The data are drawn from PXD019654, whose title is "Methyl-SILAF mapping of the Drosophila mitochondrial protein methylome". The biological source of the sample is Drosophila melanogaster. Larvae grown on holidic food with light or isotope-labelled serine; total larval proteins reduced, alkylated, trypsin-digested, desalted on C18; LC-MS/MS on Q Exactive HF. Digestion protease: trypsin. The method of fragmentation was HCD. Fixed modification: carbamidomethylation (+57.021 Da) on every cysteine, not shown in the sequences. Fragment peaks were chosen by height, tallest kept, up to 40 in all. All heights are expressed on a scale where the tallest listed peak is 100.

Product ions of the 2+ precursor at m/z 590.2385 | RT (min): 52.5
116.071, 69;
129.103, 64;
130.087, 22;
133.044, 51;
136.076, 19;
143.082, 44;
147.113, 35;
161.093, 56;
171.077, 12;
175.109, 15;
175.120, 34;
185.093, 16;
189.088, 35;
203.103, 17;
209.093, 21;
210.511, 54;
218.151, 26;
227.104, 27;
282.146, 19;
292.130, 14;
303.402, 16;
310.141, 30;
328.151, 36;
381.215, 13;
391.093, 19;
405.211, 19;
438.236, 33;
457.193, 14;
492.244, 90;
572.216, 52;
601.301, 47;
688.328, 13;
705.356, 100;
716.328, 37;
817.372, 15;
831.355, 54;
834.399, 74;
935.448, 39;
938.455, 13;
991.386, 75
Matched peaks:
y1-H2O+ 129.10
y1-NH3+ 130.09
imm. C(cam) 133.04
imm. Y 136.08
y1+ 147.11
a2+ 161.09
b2-H2O+ 171.08
b2+ 189.09
y2+ 218.15
GYA internal 292.13
y3+ 381.22
CDD internal 391.09
y4+ 438.24
y5+ 601.30
y6+ 716.33
y7+ 831.36
y8+ 991.39
Suggested sequence: STCDDYGYAK (99%)
Modified residues: only the fixed ones
Monoisotopic mass: 1178.4550 Da
Mass error: +6.3 ppm
Bonds covered: 8 of 9
Observed mass: 1178.462 Da
Order not shown by the fragments: S1-T2